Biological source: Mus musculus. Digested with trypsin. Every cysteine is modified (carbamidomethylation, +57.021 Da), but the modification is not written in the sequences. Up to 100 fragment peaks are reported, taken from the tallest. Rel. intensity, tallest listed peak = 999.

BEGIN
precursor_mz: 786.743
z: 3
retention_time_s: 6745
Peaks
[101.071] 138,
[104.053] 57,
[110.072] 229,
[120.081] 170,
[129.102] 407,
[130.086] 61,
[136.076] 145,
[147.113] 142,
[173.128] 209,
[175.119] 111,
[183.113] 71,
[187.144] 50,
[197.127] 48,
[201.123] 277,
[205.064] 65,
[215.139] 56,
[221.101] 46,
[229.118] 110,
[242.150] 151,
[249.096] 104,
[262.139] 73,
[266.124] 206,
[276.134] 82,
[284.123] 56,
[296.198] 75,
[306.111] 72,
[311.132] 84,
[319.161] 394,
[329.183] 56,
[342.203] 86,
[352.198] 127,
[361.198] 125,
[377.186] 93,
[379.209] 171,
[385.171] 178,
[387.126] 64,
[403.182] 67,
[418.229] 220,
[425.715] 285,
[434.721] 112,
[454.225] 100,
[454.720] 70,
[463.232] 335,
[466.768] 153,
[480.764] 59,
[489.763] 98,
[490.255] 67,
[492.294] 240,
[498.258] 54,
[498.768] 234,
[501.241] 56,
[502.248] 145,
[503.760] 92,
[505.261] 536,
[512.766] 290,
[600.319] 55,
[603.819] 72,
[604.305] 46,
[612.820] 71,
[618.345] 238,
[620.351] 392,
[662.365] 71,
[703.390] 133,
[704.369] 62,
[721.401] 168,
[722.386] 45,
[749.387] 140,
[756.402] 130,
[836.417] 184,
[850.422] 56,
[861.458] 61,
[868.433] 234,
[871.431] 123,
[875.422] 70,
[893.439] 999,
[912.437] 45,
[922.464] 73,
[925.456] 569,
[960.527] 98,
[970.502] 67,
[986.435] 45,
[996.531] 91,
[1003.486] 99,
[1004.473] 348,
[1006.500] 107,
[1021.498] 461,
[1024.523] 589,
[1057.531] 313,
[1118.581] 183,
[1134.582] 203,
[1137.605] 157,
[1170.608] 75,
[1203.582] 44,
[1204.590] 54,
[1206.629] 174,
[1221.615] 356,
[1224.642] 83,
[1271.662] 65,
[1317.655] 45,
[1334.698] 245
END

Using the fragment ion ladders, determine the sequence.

A precursor at m/z 786.743 with charge 3+ means a neutral mass of 2357.207 Da.

Reading the y ions from the C-terminus, with water plus a proton (19.018) as the start:
y1 147.113: +128.095 = K
y2 262.139: +115.026 = D
y3 319.161: +57.022 = G
y4 418.229: +99.068 = V
y5 505.261: +87.032 = S
y6 618.345: +113.084 = L/I
y7 749.387: +131.042 = M
y8 836.417: +87.030 = S
y9 893.439: +57.022 = G
y10 1021.498: +128.059 = Q
y11 1134.582: +113.084 = L/I
y12 1221.615: +87.033 = S
y13 1334.698: +113.083 = L/I
Intact peptide (MH+) less the final y ion: 1023.52 = an unread stretch

Starting from a proton (1.007), the b series reads from the N-terminus:
b2 266.124: +265.117 = maybe H + Q; order not shown
b3 379.209: +113.085 = L/I
b4 492.294: +113.085 = L/I
b5 620.351: +128.057 = Q
b6 721.401: +101.050 = T
b7 868.433: +147.032 = M(+15.99)
b8 925.456: +57.023 = G
b9 1024.523: +99.067 = V
b10 1137.605: +113.082 = L/I
b11 1224.642: +87.037 = S

Combined: <265.117>LLQTM(+15.99)GVLSLQGSMLSVGDK. These steps give only the mass of each gap. Leu and Ile weigh the same, so both are written L.

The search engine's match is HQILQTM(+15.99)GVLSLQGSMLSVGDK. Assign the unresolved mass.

The gap of 265.117 is HQ, calculated 265.117.
Whole peptide: calculated 2357.208 Da, measured 2357.207.

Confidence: high
Interpreted peaks:
  101.07 Q immonium
  104.05 M immonium
  110.07 H immonium
  129.10 y1-H2O
  130.09 y1-NH3
  147.11 y1
  173.13 internal-LS-CO
  183.11 internal-LS-H2O
  201.12 internal-LS
  205.06 internal-M(+15.99)G
  242.15 internal-QI
  249.10 b2-NH3
  262.14 y2
  266.12 b2
  306.11 internal-TM(+15.99)G
  319.16 y3
  329.18 internal-SLQ
  352.20 b6-H2O 2+
  379.21 b3
  418.23 y4
  425.72 b7-H2O 2+
  434.72 b7 2+
  454.23 b8-H2O 2+
  454.72 b8-NH3 2+
  463.23 b8 2+
  492.29 b4
  502.25 y10-H2O 2+
  503.76 b9-H2O 2+
  505.26 y5
  512.77 b9 2+
  603.82 b11-H2O 2+
  604.31 b11-NH3 2+
  612.82 b11 2+
  618.35 y6
  620.35 b5
  703.39 b6-H2O
  704.37 b6-NH3
  721.40 b6
  749.39 y7
  836.42 y8
  850.42 b7-H2O
  861.46 b8-CH4SO
  868.43 b7
  875.42 y9-H2O
  893.44 y9
  925.46 b8
  960.53 b9-CH4SO
  996.53 a9
  1003.49 y10-H2O
  1004.47 y10-NH3
  1021.50 y10
  1024.52 b9
  1134.58 y11
  1137.61 b10
  1204.59 y12-NH3
  1206.63 b11-H2O
  1221.62 y12
  1224.64 b11
  1334.70 y13